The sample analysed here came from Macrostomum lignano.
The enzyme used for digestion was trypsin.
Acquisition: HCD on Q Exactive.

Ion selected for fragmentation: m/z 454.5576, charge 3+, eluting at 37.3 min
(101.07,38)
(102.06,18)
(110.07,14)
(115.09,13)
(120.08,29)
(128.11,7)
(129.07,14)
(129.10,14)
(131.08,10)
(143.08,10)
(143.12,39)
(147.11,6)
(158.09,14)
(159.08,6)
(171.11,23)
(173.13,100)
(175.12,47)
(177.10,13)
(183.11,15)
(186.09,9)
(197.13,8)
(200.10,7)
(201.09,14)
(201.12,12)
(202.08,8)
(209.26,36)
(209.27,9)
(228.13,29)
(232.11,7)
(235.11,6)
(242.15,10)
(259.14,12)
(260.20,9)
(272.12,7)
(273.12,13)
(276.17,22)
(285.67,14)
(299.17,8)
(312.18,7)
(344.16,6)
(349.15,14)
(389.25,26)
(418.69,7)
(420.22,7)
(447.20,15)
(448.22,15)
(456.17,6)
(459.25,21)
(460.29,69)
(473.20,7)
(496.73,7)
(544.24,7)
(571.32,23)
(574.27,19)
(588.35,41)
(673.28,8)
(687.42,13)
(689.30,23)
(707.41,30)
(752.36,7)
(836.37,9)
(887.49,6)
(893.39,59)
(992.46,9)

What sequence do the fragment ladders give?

The precursor at m/z 454.5576, charge 3+, has a neutral mass of 1360.651 Da.

y ions, from the C-terminus, starting at water plus a proton (19.018):
y1 175.12: +156.10 = R
y2 312.18: +137.06 = H
y3 459.25: +147.07 = F
y4 574.27: +115.02 = D
y5 689.30: +115.03 = D
y6 836.37: +147.07 = F
y7 893.39: +57.02 = G
y8 992.46: +99.07 = V
Taking the last y ion from MH+ leaves 369.20 = a gap, not read here

Series: b; read from: N-terminus; start: a proton (1.007):
b 129.07: +128.06 = a mass that would fit Q, or A + G
b 228.13: +99.06 = V
b 299.17: +71.04 = A

From b 299.17, y 992.46 and the neutral mass: 71.04 = A

Sequence with mass gaps: <gap 128.06>VAAVGFDDFHR.

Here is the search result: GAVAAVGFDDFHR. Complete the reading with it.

128.06 Da is GA, whose residues add up to 128.059.
Peptide mass: 1360.652 Da (calculated).

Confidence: 0.99
Marked peaks: 101.07 a2; 110.07 H immonium; 120.08 F immonium; 129.07 b2; 158.09 y1-NH3; 175.12 y1; 228.13 b3; 242.15 AVA internal; 299.17 b4; 312.18 y2; 418.69 y6^2; 447.20 y7^2; 459.25 y3; 496.73 y8^2; 574.27 y4; 689.30 y5; 836.37 y6; 893.39 y7; 992.46 y8